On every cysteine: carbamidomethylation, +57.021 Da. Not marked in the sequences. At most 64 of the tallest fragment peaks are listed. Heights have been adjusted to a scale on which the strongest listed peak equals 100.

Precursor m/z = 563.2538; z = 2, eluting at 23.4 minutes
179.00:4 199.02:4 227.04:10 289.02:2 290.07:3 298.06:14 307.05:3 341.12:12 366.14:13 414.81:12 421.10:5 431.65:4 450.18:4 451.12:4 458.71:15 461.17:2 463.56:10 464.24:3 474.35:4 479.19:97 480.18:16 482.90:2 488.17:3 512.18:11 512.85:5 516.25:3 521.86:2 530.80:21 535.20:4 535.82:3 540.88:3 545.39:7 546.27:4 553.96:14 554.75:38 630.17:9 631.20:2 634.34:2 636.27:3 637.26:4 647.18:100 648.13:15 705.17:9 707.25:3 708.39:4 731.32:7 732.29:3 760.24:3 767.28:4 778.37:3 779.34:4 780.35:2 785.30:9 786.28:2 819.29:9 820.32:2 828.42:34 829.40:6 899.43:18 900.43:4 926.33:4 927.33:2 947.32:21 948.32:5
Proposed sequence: DHILPENQC
ID confidence: high
Formula: C46H72N14O17S | Monoisotopic mass: 1124.4921 Da | Explained intensity: 51% | Backbone bonds with an ion: 5 of 8 | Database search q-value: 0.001 | Cleavage: one end was not made by the enzyme | Order not shown by the fragments: D1-I3, P5-E6
Fragment assignments:
179.00 4 y1
199.02 4 ?
227.04 10 ?
289.02 2 y2-H2O
290.07 3 y2-NH3
298.06 14 ?
307.05 3 y2
341.12 12 ?
366.14 13 b3
414.81 12 ?
421.10 5 y3
431.65 4 ?
450.18 4 ?
451.12 4 ?
458.71 15 ?
461.17 2 b4-H2O
463.56 10 ?
464.24 3 ?
474.35 4 ?
479.19 97 b4
480.18 16 b4 13C
482.90 2 ?
488.17 3 ?
512.18 11 ?
512.85 5 ?
516.25 3 ?
521.86 2 ?
530.80 21 ?
535.20 4 ?
535.82 3 ?
540.88 3 ?
545.39 7 ?
546.27 4 ?
553.96 14 precursor-H2O^2
554.75 38 ?
630.17 9 y5-NH3
631.20 2 y5-NH3 13C
634.34 2 ?
636.27 3 ?
637.26 4 ?
647.18 100 y5
648.13 15 y5 13C
705.17 9 b6
707.25 3 ?
708.39 4 ?
731.32 7 ?
732.29 3 ?
760.24 3 y6
767.28 4 ?
778.37 3 ?
779.34 4 ?
780.35 2 ?
785.30 9 ?
786.28 2 ?
819.29 9 b7
820.32 2 b7 13C
828.42 34 ?
829.40 6 ?
899.43 18 ?
900.43 4 ?
926.33 4 ?
927.33 2 ?
947.32 21 b8
948.32 5 b8 13C

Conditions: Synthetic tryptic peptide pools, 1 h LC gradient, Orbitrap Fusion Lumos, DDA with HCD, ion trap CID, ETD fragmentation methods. Conditions of this sample: run type: standard; material: synthetic tryptic peptide pool. The spectra were recorded with CID fragmentation. MS2 resolution: low (0.5 m/z tolerance). These are synthetic peptides, not a digest.